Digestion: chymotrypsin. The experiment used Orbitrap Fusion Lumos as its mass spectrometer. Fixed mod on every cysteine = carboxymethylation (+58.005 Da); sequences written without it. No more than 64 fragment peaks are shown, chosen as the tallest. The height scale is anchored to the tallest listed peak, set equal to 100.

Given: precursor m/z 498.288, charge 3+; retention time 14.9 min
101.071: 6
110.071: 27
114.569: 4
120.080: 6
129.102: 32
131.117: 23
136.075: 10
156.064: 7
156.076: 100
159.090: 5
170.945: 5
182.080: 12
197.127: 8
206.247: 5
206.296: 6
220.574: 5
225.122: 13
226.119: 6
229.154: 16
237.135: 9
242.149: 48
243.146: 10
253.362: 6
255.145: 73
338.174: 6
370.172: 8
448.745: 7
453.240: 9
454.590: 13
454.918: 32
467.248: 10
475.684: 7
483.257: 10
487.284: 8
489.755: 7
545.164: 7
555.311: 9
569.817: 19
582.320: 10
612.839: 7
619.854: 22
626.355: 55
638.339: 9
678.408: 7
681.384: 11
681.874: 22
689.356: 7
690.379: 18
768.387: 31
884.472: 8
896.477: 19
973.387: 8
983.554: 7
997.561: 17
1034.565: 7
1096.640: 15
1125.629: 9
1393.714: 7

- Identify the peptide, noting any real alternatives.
  IQINKKGEVIDVH
Assignment confidence: confident, 99%
Runners-up: none close

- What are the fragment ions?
  156.076: y1
255.145: y2
626.355: y11^2
242.149: b2
768.387: y7
110.071: Imm-H
681.874: y12-17^2
619.854: b11^2
569.817: y10^2
896.477: y8
690.379: y12^2
225.122: b2-17
681.384: y12-18^2
483.257: y4
582.320: y5
243.146: int NK
237.135: y2-18
370.172: y3
448.745: y8^2
101.071: Imm-Q

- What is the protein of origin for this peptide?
  Golgi-associated RAB2 interactor protein 3 (GARIN3, Q8TC56), residues 52 to 64.